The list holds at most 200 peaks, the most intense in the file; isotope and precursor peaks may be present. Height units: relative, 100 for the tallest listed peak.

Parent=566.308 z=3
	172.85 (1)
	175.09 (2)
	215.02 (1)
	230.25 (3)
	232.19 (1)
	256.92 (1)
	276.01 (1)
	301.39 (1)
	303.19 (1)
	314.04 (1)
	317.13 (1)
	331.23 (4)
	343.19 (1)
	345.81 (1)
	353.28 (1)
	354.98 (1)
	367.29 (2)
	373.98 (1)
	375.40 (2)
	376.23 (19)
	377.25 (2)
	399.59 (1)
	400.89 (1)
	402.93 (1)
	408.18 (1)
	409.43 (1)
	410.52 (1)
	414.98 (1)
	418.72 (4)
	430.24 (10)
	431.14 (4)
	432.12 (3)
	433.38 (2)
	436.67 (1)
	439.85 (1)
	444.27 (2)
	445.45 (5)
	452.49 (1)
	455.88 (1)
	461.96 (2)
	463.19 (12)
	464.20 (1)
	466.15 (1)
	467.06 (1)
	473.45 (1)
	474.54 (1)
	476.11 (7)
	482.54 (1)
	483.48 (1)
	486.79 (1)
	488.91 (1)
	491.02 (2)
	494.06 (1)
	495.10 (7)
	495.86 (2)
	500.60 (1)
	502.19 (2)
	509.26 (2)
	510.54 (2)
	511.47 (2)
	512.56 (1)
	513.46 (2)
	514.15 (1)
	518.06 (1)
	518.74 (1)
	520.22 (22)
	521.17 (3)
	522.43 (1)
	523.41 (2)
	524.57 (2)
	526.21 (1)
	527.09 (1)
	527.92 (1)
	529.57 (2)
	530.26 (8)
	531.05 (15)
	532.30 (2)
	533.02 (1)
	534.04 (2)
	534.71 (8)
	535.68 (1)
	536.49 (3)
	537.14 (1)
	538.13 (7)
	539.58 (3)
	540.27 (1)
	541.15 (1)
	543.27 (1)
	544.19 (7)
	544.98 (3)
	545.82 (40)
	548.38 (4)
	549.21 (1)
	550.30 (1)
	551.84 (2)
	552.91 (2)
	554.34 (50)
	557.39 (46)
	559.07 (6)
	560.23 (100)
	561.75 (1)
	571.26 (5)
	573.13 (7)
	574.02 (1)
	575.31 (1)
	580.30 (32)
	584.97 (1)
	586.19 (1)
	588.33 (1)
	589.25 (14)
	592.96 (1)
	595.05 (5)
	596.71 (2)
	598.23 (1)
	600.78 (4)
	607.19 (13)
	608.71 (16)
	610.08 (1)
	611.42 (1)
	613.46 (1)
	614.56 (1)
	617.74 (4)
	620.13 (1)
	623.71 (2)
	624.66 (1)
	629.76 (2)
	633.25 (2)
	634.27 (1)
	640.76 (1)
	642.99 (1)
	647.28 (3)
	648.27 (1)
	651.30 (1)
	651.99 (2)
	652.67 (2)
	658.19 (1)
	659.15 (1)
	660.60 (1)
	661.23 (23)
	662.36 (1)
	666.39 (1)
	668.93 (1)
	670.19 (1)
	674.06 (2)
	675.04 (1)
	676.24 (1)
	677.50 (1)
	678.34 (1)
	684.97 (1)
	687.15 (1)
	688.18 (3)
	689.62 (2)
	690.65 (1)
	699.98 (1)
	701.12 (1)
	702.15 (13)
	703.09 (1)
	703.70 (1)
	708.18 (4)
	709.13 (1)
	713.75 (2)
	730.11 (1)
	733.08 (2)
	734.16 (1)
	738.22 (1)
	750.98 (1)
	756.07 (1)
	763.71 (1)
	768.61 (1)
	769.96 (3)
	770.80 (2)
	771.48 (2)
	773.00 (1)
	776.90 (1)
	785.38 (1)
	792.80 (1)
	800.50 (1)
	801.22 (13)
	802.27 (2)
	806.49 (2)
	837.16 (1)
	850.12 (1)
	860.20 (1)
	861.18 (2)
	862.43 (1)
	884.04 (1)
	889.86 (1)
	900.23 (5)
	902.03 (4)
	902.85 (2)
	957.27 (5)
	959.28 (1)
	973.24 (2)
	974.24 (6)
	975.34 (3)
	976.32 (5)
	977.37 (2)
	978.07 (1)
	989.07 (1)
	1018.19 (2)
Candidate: [TMT6plex]-MAPGFQQTSGSK[TMT6plex] (prob. 0.99)
PTMs: a TMT 6/10/11-plex tag on the N-terminus and a TMT 6/10/11-plex tag on K12
Theoretical neutral mass: 1695.9020 Da
Explained intensity: 41%
Bond coverage: 6 of 11
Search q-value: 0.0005
Protein: Glycerophosphodiester phosphodiesterase domain-containing protein 5 (Gdpd5, Q640M6)
Measured neutral mass: 1695.902 Da
Peak labels:
ion	m/z
y1	376.23
y2	463.19
y3	520.22
y4	607.19
y5	708.18
y6^2	418.72
b8^2	545.82
b10^2	617.74
b11^2	661.23
b9-H2O^2	580.30
b10-H2O^2	608.71
b9^2 or y4-H2O	589.25
parent-H2O^3	560.23
y1+i	377.25
y2+i	464.20
y3+i	521.17
y5+i	709.13

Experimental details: The biological material was derived from Mus musculus. Proteins were digested with trypsin. Fragmentation: CID. Fragments were measured at unit resolution, so match them within 0.5 m/z.